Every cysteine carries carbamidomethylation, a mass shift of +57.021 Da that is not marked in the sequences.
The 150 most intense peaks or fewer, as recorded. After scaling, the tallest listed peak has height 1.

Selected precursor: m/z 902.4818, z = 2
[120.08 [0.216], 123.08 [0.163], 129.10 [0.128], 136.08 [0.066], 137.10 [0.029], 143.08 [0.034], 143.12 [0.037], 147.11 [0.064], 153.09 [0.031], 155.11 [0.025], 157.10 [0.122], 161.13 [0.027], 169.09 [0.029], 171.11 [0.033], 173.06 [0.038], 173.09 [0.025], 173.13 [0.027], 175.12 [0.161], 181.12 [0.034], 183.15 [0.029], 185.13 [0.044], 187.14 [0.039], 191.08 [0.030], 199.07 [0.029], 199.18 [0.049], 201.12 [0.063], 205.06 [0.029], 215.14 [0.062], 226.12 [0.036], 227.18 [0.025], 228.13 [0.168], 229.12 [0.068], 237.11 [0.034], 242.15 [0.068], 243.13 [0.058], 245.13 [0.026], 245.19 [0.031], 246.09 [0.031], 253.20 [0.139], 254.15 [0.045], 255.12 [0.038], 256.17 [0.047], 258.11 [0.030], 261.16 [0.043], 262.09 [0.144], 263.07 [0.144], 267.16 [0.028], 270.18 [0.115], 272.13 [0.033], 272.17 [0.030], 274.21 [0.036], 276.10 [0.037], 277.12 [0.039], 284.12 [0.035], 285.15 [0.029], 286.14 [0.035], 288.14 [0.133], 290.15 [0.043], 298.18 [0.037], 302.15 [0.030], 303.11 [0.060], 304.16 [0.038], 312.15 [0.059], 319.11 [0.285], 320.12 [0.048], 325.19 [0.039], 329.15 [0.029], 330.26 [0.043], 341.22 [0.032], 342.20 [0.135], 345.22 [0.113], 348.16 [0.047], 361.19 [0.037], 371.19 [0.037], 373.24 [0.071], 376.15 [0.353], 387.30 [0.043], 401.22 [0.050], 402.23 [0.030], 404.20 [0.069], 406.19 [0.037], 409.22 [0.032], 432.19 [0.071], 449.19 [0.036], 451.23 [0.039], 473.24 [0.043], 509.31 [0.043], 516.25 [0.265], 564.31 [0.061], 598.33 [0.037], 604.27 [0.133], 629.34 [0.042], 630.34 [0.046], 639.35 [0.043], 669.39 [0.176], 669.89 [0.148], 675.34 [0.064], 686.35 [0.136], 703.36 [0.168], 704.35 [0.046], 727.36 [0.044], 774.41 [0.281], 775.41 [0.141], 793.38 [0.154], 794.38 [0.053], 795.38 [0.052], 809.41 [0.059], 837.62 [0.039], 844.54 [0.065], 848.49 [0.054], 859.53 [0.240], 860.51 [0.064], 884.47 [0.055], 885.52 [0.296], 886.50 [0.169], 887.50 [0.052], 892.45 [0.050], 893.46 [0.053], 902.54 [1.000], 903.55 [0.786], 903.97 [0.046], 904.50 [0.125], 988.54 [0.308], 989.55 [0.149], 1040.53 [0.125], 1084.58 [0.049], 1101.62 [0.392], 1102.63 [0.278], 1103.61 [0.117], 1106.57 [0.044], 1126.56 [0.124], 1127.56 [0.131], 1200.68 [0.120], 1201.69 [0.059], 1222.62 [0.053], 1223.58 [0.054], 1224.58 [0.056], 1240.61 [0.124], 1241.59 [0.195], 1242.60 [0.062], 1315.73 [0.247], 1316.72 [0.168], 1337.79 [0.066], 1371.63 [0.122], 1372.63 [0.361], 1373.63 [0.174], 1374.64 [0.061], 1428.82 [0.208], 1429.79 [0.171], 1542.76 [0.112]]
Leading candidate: M(+15.99)DILDVLTLAAQELSR
Estimated probability: 0.99
Mods: oxidation on M1
Molecular formula: C77H134N20O27S
Monoisotopic mass: 1802.9448 Da
Precursor mass error: +2.4 ppm
Intensity explained: 26%
Protein match: Telomere length regulation protein TEL2 homolog (TELO2, Q9Y4R8)
Protein positions: 610-625
Taxon: Homo sapiens
Fragment assignments: 175.12 y(1), 199.07 b(2)-CH4SO, 256.17 int. LAA, 263.07 b(2), 312.15 b(3)-CH4SO, 329.15 int. AQE, 342.20 int. DIL, 348.16 a(3), 371.19 int. QEL, 376.15 b(3), 604.27 b(5), 686.35 y(6)-NH3, 703.36 y(6), 774.41 y(7), 893.46 precursor-H2O^2, 988.54 y(9), 989.55 y(9) iso1, 1084.58 y(10)-NH3, 1101.62 y(10), 1102.63 y(10) iso1, 1200.68 y(11), 1201.69 y(11) iso1, 1315.73 y(12), 1316.72 y(12) iso1, 1428.82 y(13)

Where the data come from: Sample organism: Homo sapiens. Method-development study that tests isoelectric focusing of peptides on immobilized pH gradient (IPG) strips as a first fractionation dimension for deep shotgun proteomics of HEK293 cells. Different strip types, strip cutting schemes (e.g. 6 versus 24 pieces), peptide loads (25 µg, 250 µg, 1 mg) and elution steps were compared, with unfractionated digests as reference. The peptides result from digestion with trypsin. The fragments were produced by HCD.